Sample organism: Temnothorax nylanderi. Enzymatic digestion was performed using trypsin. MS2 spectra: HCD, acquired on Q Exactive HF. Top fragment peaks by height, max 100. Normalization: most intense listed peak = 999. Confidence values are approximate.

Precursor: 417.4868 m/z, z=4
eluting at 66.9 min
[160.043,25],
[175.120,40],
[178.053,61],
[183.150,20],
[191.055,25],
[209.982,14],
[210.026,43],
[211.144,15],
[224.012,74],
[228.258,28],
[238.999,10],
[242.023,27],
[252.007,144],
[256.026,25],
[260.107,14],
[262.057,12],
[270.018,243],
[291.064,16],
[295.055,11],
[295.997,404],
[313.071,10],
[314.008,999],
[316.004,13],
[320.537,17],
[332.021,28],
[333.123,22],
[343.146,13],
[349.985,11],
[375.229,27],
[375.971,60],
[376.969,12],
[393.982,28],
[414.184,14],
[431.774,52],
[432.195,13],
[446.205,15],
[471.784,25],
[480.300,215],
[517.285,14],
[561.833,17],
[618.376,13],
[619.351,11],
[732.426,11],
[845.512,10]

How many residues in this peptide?
14 residues in total.

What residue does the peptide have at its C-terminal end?
Arginine, R.

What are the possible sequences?
VC[Carbamidomethyl]TALYPLLRPHAR
Confidence in the match: 99%

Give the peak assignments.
{"175.120": "y1", "375.229": "y6^2", "431.774": "y7^2", "480.300": "y8^2", "320.537": "y8^3", "561.833": "y9^2", "618.376": "y10^2", "260.107": "b2", "432.195": "b4", "619.351": "y5-17", "732.426": "y6-17", "845.512": "y7-17", "471.784": "y8-17^2", "343.146": "b3-18", "414.184": "b4-18"}

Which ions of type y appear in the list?
y1, y6, y7, y8, y9 and y10.